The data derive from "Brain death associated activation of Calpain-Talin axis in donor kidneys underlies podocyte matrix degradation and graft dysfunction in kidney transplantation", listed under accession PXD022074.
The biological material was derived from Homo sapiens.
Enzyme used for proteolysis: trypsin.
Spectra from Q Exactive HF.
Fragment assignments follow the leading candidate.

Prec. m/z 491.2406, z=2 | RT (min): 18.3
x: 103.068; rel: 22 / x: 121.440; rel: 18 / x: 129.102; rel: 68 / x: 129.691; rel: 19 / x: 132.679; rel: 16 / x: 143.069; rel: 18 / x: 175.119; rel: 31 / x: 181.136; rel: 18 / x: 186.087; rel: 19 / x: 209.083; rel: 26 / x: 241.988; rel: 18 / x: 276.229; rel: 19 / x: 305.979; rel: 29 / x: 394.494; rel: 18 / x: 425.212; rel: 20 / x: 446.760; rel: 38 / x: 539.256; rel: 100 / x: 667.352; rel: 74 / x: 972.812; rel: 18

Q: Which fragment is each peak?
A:
539.256,y4
667.352,y5
175.119,y1
425.212,y3
186.087,b3

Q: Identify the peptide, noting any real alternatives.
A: GGAEKNSYR [0.99]

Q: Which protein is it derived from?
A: BRI3-binding protein (BRI3BP, Q8WY22), residues 39 to 47.

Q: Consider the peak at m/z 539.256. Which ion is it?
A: The peak at m/z 539.256 is y4: the last 4 residues (NSYR), charge 1+.